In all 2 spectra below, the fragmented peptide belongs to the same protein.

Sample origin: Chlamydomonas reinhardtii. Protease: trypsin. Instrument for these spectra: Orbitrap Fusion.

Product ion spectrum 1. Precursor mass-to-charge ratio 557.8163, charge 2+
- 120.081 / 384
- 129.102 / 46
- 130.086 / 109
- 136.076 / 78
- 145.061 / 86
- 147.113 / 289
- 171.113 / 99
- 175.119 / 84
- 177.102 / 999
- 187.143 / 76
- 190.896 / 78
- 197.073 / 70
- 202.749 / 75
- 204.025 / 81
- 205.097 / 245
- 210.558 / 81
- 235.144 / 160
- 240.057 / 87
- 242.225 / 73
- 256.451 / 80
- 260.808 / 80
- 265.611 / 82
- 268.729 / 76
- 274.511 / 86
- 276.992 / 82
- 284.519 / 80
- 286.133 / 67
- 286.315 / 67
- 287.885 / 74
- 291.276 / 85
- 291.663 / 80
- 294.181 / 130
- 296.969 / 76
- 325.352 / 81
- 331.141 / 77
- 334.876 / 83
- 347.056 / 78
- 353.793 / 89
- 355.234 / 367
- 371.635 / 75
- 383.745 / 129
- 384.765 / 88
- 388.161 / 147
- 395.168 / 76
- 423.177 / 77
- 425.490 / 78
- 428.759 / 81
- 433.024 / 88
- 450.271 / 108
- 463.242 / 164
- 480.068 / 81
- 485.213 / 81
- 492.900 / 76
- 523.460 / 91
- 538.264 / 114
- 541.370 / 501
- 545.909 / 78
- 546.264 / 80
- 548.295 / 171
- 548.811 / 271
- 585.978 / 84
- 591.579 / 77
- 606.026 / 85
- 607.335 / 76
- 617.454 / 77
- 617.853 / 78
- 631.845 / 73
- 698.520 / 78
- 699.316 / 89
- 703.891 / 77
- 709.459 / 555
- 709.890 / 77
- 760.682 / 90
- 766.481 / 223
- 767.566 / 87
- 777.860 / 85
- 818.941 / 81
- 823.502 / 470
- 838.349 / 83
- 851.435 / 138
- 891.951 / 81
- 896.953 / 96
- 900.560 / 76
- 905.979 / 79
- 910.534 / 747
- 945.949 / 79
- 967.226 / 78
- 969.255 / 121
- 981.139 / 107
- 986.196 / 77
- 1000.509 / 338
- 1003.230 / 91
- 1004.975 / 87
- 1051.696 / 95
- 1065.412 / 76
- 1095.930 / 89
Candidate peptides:
* GFSGGPAPALIK [almost certain]
Labelled peaks:
| m/z | ion |
|---|---|
| 147.113 | y_1 +K |
| 541.370 | y_5 |
| 709.459 | y_7 +PA |
| 355.234 | y_7++ |
| 766.481 | y_8 +G |
| 383.745 | y_8++ |
| 823.502 | y_9 +G |
| 910.534 | y_10 +S |
| 205.097 | b_2 +GF |
| 129.102 | y_1-H2O |
| 130.086 | y_1-NH3 |
| 331.141 | b_4-H2O |
| 388.161 | b_5-H2O |
| 485.213 | b_6-H2O |
| 177.102 | a_2 |
| 548.811 | parent-H2O++ |
| 145.061 | SG internal |
| 450.271 | PAPAL internal |
| 120.081 | imm F |

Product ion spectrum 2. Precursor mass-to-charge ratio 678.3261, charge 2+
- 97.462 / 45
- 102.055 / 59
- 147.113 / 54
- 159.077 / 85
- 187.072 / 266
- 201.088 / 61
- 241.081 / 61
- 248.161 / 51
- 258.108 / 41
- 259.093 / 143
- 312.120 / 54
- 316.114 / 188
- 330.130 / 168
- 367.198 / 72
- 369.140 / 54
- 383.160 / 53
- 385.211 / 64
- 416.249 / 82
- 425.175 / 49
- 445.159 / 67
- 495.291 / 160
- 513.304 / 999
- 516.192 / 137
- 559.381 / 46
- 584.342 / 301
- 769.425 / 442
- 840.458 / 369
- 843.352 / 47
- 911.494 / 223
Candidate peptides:
* DAEEAAGQAPPATK [almost certain]
Labelled peaks:
| m/z | ion |
|---|---|
| 147.113 | y_1 +K |
| 248.161 | y_2 +T |
| 416.249 | y_4 +PA |
| 513.304 | y_5 +P |
| 584.342 | y_6 +A |
| 769.425 | y_8 +GQ |
| 385.211 | y_8++ |
| 840.458 | y_9 +A |
| 911.494 | y_10 +A |
| 187.072 | b_2 +DA |
| 316.114 | b_3 +E |
| 445.159 | b_4 +E |
| 516.192 | b_5 +A |
| 843.352 | b_9 |
| 495.291 | y_5-H2O |
| 159.077 | a_2 |
| 201.088 | AE internal |
| 241.081 | EE-H2O internal |
| 259.093 | EE internal |
| 312.120 | AEE-H2O internal |
| 330.130 | AEE internal |
| 367.198 | PPAT internal |
| 102.055 | imm E |

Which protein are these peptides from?
SET domain-containing protein (CHLRE_08g367350v5, A0A2K3DGZ7).

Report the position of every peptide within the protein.
DAEEAAGQAPPATK (432-445), GFSGGPAPALIK (446-457).

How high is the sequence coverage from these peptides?
The peptides include 26 of the 531 residues of the protein (5%).